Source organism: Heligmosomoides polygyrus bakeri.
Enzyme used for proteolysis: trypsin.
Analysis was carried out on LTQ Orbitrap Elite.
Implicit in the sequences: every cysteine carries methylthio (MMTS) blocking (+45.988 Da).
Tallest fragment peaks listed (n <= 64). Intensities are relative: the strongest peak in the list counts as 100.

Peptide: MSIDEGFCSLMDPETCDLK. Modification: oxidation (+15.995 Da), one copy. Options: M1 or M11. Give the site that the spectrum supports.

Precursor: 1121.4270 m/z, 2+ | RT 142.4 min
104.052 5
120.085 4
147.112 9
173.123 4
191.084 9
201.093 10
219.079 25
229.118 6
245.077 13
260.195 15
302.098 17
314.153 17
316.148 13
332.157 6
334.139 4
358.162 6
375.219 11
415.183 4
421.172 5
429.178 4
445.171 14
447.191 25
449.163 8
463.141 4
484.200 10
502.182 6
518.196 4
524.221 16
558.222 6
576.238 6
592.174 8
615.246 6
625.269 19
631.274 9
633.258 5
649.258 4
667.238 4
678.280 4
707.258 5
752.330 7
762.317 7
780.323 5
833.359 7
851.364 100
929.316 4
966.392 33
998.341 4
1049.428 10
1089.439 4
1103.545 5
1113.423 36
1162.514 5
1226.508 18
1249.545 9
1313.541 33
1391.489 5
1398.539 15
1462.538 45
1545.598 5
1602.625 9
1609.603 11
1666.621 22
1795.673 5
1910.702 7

The ions y9 at 1113.423, y11 at 1313.541 and y12 at 1462.538 fit M11 and not M1. Modified at M11: MSIDEGFCSLM[Oxidation]DPETCDLK.

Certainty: confident
Fragment matches: 104.052 is M immonium, 147.112 is y1, 191.084 is a2, 219.079 is b2, 229.118 is internal ID, 245.077 is internal DE, 260.195 is y2, 302.098 is internal DEG, 314.153 is b3-H2O, 316.148 is internal SID, 334.139 is internal EGF, 358.162 is internal IDE, 375.219 is y3, 415.183 is internal IDEG, 429.178 is b4-H2O, 447.191 is b4, 449.163 is internal DEGF, 524.221 is y4, 558.222 is b5-H2O, 576.238 is b5, 592.174 is internal PETCD, 615.246 is b6-H2O, 625.269 is y5, 633.258 is b6, 752.330 is a7, 762.317 is b7-H2O, 780.323 is b7, 833.359 is y7-H2O, 851.364 is y7, 929.316 is b8, 966.392 is y8, 998.341 is b9-H2O, 1049.428 is y9-CH4SO, 1113.423 is y9, 1162.514 is y10-CH4SO, 1226.508 is y10, 1249.545 is y11-CH4SO, 1313.541 is y11, 1391.489 is b12, 1398.539 is y12-CH4SO, 1462.538 is y12, 1545.598 is y13-CH4SO, 1602.625 is y14-CH4SO, 1609.603 is y13, 1666.621 is y14, 1795.673 is y15, 1910.702 is y16